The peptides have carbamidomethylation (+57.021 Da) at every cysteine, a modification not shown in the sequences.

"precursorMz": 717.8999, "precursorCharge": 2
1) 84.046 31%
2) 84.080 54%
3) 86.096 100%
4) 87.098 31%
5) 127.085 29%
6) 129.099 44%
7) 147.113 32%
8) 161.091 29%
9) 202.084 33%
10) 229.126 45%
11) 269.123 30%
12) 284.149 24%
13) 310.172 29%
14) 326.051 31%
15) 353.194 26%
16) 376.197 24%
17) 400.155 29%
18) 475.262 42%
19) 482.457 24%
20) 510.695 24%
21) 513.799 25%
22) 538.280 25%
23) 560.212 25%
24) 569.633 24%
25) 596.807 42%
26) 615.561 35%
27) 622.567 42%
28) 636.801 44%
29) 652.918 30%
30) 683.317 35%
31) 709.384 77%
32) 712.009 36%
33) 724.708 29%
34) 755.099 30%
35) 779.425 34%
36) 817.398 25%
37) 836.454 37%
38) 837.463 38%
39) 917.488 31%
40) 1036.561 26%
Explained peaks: 147.113: y1, 310.172: y2, 779.425: y7, 836.454: y8, 475.262: y9^2+, 1036.561: y10, 229.126: b2, 269.123: b3-NH3, 709.384: prec-NH3^2+, 84.080: imm. K-NH3, 86.096: imm. L/I, 837.463: y8 iso1
Call: K[+43.0058]GGLSIGDVAAIYK
Match confidence: 90%
Alternatives: n/a
Theoretical neutral mass: 1433.7878 Da; Mass error: -1.8 ppm; Order not shown by the fragments: K1-G2, G3-L4, D8-I12

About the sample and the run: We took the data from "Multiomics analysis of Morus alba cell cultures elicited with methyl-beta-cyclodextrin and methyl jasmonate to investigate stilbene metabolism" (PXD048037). Taxonomy: Morus alba. The sample: material: suspension culture cells; extract: total protein, phenol extraction, tryptic digest. Proteolytic enzyme: trypsin. For these measurements the instrument was 6550 iFunnel Q-TOF LC/MS and fragmentation was done by CID.